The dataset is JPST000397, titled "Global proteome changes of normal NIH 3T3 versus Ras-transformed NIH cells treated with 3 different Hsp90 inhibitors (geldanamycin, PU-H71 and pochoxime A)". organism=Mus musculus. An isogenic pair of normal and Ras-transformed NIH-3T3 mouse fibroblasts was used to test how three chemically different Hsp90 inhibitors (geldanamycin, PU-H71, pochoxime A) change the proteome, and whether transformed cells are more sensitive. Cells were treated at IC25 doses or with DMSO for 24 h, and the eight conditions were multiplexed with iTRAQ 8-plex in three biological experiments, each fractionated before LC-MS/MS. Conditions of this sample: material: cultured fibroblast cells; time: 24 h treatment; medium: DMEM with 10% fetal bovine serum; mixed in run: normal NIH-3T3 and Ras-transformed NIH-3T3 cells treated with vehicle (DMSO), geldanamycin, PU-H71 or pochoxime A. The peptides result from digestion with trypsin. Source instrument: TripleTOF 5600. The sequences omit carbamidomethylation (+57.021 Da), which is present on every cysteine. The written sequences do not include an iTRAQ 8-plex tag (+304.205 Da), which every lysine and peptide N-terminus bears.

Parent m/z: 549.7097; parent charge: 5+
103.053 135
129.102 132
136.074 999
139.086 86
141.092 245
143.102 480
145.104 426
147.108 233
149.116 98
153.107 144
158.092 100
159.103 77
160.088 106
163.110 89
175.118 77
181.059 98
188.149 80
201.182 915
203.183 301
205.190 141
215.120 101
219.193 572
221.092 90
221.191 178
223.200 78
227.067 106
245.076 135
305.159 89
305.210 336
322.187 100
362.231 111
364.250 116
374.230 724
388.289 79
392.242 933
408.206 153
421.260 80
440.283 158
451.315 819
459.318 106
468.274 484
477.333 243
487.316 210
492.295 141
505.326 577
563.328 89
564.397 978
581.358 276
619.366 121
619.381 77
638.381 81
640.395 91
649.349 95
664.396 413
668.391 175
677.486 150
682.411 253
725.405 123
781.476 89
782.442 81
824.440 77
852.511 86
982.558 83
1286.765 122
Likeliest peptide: SIYGEKFEDENFILK
Est. probability: 0.99
Next best: none close
Modifications: only the fixed ones
Chemical formula: C106[13C]21H198N27[15N]3O36
Theoretical neutral mass: 2743.5201 Da
Precursor mass error: -2.9 ppm
Cleavages seen: 8 of 14
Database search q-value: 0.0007
Protein: Peptidyl-prolyl cis-trans isomerase A (Ppia, P17742)
Position in protein: 77-91
Explained peaks: 451.315 is y1, 564.397 is y2, 677.486 is y3, 392.242 is b1, 505.326 is b2, 668.391 is b3, 725.405 is b4, 1286.765 is b6, 487.316 is b2-H2O, 364.250 is a1, 477.333 is a2, 640.395 is a3, 619.366 is internal GEK, 824.440 is internal KFED, 136.074 is imm. Y, 305.210 is cleaved tag